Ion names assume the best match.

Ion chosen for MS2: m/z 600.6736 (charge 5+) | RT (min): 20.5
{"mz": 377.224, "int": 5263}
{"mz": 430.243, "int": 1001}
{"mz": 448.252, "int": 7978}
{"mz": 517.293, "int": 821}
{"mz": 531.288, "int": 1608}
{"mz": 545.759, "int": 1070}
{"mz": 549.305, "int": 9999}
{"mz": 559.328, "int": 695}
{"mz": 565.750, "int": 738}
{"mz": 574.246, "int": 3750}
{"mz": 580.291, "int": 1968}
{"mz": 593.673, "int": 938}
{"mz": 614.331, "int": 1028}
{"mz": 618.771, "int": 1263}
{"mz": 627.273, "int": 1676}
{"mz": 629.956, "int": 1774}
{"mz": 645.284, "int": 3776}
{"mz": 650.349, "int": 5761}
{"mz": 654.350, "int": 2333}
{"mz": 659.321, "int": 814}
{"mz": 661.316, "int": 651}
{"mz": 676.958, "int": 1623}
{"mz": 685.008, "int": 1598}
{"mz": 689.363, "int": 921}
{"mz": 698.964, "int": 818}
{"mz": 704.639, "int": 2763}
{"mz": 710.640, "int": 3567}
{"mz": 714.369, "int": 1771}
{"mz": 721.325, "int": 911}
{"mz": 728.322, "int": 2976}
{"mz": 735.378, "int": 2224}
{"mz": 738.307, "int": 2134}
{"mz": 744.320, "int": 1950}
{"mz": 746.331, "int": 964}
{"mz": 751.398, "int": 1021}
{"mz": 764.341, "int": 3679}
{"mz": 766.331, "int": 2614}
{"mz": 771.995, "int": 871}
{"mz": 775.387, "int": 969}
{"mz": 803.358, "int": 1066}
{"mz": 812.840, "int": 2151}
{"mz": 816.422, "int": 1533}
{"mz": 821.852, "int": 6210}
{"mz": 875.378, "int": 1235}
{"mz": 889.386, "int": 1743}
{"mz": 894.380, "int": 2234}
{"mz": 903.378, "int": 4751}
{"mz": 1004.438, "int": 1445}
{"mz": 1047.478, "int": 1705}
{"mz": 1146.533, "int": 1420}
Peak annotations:
448.252	y4+
549.305	y5+
650.349	y6+
751.398	y7+
574.246	b5+
645.284	b6+
746.331	b7+
875.378	b8+
821.852	b14++
903.378	b15++
430.243	y4-H2O+
531.288	y5-H2O+
627.273	b6-H2O+
728.322	b7-H2O+
812.840	b14-H2O++
894.380	b15-H2O++
Best candidate: HTFGMATEEEDKEHYPGSTTTTTATTR
Match probability: 0.90
Modifications: none; Elemental formula: C125H191N35O49S; Calculated mass: 2998.3251 Da; Precursor mass error: +2.2 ppm; Backbone bonds with an ion: 10 of 26; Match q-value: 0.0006; Observed mass: 2998.332 Da; Order not shown by the fragments: H1-M5, E9-H14, P16-T20, A24-R27

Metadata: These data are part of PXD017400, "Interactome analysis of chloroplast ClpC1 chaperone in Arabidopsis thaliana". Source organism: Arabidopsis thaliana. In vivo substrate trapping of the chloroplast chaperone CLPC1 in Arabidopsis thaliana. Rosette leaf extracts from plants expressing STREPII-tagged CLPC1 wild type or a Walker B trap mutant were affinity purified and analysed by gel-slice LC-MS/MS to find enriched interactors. Sample conditions: material: rosette leaf, StrepTactin affinity eluate. Enzyme used for proteolysis: trypsin. Note that the instrument was Q Exactive.